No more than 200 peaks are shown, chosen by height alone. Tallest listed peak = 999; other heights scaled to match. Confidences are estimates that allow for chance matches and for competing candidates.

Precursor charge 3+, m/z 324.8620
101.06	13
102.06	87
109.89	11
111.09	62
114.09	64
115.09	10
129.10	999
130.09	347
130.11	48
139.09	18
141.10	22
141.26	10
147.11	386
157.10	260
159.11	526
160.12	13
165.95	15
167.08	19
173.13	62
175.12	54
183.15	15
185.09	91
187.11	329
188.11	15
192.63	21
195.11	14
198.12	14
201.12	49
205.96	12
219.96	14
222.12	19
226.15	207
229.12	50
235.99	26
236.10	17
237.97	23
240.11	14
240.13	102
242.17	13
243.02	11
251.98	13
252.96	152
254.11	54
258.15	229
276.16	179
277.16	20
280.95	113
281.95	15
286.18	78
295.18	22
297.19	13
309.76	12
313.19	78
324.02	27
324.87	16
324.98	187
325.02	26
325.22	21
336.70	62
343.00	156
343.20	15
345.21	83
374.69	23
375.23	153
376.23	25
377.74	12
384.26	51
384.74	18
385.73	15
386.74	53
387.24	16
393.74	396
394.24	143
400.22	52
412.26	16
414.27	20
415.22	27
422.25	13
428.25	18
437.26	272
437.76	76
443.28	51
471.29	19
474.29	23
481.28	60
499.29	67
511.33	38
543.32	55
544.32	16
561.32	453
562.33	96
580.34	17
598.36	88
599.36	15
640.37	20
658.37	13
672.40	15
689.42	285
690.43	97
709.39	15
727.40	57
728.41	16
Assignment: VSPKSVVEK [99%]
Modified residues: none | Precursor mass error: -1.0 ppm | Bond coverage: 8 of 8 | From protein: Calcium-binding tyrosine phosphorylation-regulated protein (CABYR, O75952) | Species: Homo sapiens | Stretches of unproven order: none
Fragment matches: 147.11 is y1, 276.16 is y2, 375.23 is y3, 188.11 is y3²⁺, 474.29 is y4, 561.32 is y5, 689.42 is y6, 345.21 is y6²⁺, 393.74 is y7²⁺, 437.26 is y8²⁺, 187.11 is b2, 412.26 is b4, 499.29 is b5, 598.36 is b6, 129.10 is y1-H2O, 130.09 is y1-NH3, 258.15 is y2-H2O, 543.32 is y5-H2O, 672.40 is y6-NH3, 336.70 is y6-NH3²⁺, 384.74 is y7-H2O²⁺, 428.25 is y8-H2O²⁺, 481.28 is b5-H2O, 580.34 is b6-H2O, 159.11 is a2, 384.26 is a4, 471.29 is a5, 157.10 is internal SP-CO, 167.08 is internal SP-H2O, 185.09 is internal SP, 201.12 is internal VE-CO, 226.15 is internal PK, 229.12 is internal VE, 286.18 is internal SVV, 295.18 is internal SPK-H2O, 313.19 is internal SPK, 400.22 is internal SPKS, 414.27 is internal KSVV, 415.22 is internal SVVE, 640.37 is internal PKSVVE, 102.06 is E immonium, 130.11 is y1-H2O isotope, 160.12 is a2 isotope, 376.23 is y3 isotope, 394.24 is y7²⁺ isotope, 437.76 is y8²⁺ isotope, 544.32 is y5-H2O isotope, 562.33 is y5 isotope, 599.36 is b6 isotope, 690.43 is y6 isotope

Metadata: Biological source: Homo sapiens. Experimental condition: material: ejaculated spermatozoa. Proteins were digested with trypsin. Dissociation method: HCD.